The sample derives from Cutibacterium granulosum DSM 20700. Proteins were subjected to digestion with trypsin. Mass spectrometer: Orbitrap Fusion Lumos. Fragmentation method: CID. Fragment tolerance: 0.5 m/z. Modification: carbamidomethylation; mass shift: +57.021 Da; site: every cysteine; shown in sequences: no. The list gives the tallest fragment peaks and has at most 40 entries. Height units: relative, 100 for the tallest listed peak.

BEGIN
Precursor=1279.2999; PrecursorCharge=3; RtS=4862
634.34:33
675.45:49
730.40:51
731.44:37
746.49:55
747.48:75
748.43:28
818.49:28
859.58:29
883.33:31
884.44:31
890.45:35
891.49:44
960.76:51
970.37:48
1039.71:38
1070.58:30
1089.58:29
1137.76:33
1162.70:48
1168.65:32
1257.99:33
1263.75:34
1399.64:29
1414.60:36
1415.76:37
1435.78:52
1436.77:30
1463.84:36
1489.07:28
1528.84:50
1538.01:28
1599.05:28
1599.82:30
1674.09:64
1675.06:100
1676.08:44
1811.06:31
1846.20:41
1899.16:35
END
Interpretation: MLEQLDPVLEDMNPDWVLVYGDTN[+0.9840]STIAGTLSAVK
Estimated confidence: 85%
Other possibilities: none
Modified residues: deamidation on N24 | Chemical formula: C169H267N39O58S2 | Error: +5.1 ppm | Matched intensity: 44% | Bonds covered: 14 of 34 | Observed mass: 3834.878 Da
Fragment ions: y7 = 675.45, b6 = 730.40, y8 = 746.49, y9 = 859.58, y10 = 960.76, b9 or y20-H2O++ = 1039.71, y12 = 1162.70, b10 = 1168.65, y13 = 1263.75, y26++ = 1399.64, b12 = 1414.60, b12 iso1 = 1415.76, y15 = 1435.78, y15 iso1 = 1436.77, b26++ = 1489.07, b13 = 1528.84, y16 = 1599.05, y18 = 1811.06